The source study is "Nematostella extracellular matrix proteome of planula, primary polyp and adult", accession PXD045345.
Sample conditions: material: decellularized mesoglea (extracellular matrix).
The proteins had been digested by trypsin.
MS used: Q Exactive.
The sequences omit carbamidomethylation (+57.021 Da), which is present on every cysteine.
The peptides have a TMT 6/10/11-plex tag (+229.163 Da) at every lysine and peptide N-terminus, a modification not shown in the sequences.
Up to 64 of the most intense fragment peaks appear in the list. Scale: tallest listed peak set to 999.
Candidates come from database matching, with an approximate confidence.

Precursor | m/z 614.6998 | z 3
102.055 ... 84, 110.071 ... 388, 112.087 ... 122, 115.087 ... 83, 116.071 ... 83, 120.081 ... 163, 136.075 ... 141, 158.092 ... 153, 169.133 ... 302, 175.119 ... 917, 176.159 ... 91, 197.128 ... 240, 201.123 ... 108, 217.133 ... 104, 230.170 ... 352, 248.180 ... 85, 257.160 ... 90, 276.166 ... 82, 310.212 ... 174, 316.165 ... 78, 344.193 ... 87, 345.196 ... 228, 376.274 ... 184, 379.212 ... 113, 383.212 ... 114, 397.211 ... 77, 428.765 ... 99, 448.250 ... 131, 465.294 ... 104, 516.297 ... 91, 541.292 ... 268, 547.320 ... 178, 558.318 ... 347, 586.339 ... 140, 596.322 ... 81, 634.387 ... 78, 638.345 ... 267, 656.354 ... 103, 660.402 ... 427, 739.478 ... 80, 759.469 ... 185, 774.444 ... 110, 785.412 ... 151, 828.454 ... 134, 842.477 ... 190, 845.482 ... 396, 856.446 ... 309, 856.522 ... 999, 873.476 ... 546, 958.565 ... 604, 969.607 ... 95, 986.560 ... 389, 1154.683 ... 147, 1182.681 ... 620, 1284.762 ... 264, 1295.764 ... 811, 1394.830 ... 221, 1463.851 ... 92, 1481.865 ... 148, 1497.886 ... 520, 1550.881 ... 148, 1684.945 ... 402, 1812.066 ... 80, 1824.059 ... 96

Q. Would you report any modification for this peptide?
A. No.

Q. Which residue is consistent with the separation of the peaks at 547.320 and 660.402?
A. With a residue mass of 113.084, leucine or isoleucine (L/I) matches the gap of 113.082.

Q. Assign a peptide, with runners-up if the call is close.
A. DGRPFAIPVLVSSVR, almost certain

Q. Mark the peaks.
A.
imm. R-17: 112.087
imm. F: 120.081
y1-17: 158.092
int PV-28: 169.133
y1: 175.119
int PV: 197.128
cleaved tag: 230.170
y2-17: 257.160
int IPV: 310.212
int PFA: 316.165
y3-17: 344.193
b1: 345.196
y8^2+: 428.765
y4: 448.250
b3-17: 541.292
y5: 547.320
b3: 558.318
b4-17: 638.345
y6: 660.402
y7: 759.469
b5-17: 785.412
a6: 845.482
b6-17: 856.446
y8: 856.522
b6: 873.476
a7: 958.565
y9: 969.607
b7: 986.560
a9: 1154.683
b9: 1182.681
y12: 1284.762
b10: 1295.764
b11: 1394.830
b12-18: 1463.851
b12: 1481.865
y14: 1497.886
b13-18: 1550.881

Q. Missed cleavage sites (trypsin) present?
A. Zero missed sites.

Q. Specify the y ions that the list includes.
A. y1, y4, y5, y6, y7, y8, y9, y12 and y14.

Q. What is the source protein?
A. Uncharacterized protein (NEMVEDRAFT_v1g240559, A7RTF7), residues 1036 to 1050.

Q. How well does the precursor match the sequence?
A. The calculated value is m/z 614.6981, and the resulting error is +2.7 ppm.